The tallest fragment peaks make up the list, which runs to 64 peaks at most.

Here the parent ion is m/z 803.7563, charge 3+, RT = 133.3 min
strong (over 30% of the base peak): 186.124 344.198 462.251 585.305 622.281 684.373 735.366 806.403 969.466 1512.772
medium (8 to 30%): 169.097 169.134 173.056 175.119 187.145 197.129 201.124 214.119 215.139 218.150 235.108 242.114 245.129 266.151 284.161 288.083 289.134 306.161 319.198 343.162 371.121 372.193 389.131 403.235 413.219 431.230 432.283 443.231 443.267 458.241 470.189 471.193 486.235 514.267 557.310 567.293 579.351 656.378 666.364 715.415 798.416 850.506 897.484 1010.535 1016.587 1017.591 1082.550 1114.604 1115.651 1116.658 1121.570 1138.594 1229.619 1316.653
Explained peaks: {"969.466": "y8+", "186.124": "a2+", "806.403": "y7+", "735.366": "y6+", "1512.772": "y13+", "622.281": "y5+", "344.198": "int. PFV", "585.305": "int. PGSPFV", "462.251": "y4+", "1316.653": "y11+", "266.151": "int. PVS-H2O", "214.119": "b2+", "1082.550": "y9+", "245.129": "int. PF", "242.114": "int. PGS", "175.119": "y1+", "897.484": "b9+", "486.235": "int. PGSPF", "169.134": "int. VP-CO", "197.129": "int. VP", "443.267": "int. PFVV", "284.161": "int. PVS", "1229.619": "y10+", "306.161": "y2+", "235.108": "int. SF", "798.416": "b8+", "289.134": "y2-NH3+", "431.230": "int. SPFV"}
Putative IDs: {"NVPGSPFVVPVSFLYALC(+57.02)GVMR": "high"}
Modifications: carbamidomethylation on C18 | Formula: C112H173N27O28S2 | Error: +3.6 ppm | Share of listed intensity explained: 58% | Bond coverage: 13 of 21 | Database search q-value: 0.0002 | Protein's organism: Fusobacterium nucleatum
Probable second peptide in the scan: QFLAALAMGAEGIQC(+57.02)GTIFLTAK, charge 3, m/z 804.42; its peaks: y2+ 218.150, y3+ 319.198, y4+ 432.283, y5+ 579.351, b7+ 715.415, y8+ 850.506, y9+ 1010.535, y10+ 1138.594

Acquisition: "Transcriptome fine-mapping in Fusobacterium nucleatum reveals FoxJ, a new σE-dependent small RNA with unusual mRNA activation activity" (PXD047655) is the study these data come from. The origin of the sample is Fusobacterium nucleatum subsp. nucleatum ATCC 23726. Digestion was done with trypsin. Setup: Orbitrap Fusion, HCD.